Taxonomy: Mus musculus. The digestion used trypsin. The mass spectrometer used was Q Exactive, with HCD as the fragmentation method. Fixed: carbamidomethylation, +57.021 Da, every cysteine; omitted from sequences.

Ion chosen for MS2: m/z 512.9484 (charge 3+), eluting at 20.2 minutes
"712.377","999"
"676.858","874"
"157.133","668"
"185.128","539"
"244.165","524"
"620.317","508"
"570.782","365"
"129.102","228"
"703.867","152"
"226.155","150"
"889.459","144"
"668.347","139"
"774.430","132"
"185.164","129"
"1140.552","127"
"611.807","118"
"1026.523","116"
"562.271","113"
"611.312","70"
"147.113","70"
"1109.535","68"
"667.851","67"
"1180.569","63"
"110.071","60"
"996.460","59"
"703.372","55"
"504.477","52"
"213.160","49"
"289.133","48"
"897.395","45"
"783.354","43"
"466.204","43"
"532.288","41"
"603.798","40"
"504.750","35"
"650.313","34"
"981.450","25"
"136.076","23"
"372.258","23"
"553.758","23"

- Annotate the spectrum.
  110.07 → imm H
129.10 → y1-H2O
147.11 → y1
157.13 → a2
185.13 → b2
185.16 → internal IV-CO
213.16 → internal IV
226.16 → y2-H2O
244.17 → y2
289.13 → internal CK
372.26 → y3
466.20 → internal VNHD
504.75 → y7-H2O++
532.29 → y4
562.27 → y8-NH3++
570.78 → y8++
611.31 → y9-H2O++
611.81 → y9-NH3++
620.32 → y9++
667.85 → y10-H2O++
668.35 → y10-NH3++
676.86 → y10++
703.37 → y11-H2O++
703.87 → y11-NH3++
712.38 → y11++
774.43 → y5
889.46 → y6
1026.52 → y7
1140.55 → y8

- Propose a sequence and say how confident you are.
  #1 IAIVNHDK(+114.04)CKPK - 98%

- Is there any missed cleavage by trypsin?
  Zero.